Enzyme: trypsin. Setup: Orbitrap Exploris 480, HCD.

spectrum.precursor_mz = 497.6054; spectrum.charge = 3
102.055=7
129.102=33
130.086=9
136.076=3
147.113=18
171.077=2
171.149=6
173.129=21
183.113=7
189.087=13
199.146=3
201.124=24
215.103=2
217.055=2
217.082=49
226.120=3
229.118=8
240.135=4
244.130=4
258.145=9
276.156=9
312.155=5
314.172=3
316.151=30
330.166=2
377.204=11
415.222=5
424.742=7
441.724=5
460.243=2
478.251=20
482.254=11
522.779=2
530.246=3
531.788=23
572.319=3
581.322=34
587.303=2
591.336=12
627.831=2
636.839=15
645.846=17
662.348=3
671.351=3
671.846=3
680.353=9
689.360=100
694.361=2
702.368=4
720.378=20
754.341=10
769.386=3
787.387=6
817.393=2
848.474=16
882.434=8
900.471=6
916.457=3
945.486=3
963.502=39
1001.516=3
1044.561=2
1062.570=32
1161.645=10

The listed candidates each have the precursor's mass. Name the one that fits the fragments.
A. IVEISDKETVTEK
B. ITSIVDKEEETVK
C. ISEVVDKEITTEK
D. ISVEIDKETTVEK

ISEVVDKEITTEK, candidate C. Matches (b and y ions) = 4 for A, 2 for B, 19 for C and 7 for D.

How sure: 0.99
Interpreted peaks: y1 147.113; y2 276.156; y3 377.204; y4 478.251; y5 591.336; y6 720.378; y7 848.474; y7++ 424.742; y8 963.502; y8++ 482.254; y9 1062.570; y9++ 531.788; y10 1161.645; y10++ 581.322; y11++ 645.846; y12++ 689.360; b2 201.124; b3 330.166; b8 900.471; y1-H2O 129.102; y1-NH3 130.086; y2-H2O 258.145; y4-H2O 460.243; y6-H2O 702.368; y8-H2O 945.486; y9-H2O 1044.561; y9-H2O++ 522.779; y10-H2O++ 572.319; y11-H2O++ 636.839; y12-H2O++ 680.353; b2-H2O 183.113; b3-H2O 312.155; a2 173.129; int. VV-CO 171.149; int. SE-CO 189.087; int. VV 199.146; int. VD 215.103; int. SE 217.082; int. EV 229.118; int. DK 244.130; int. VVD 314.172; int. SEV 316.151; int. SEVV 415.222; imm(E) 102.055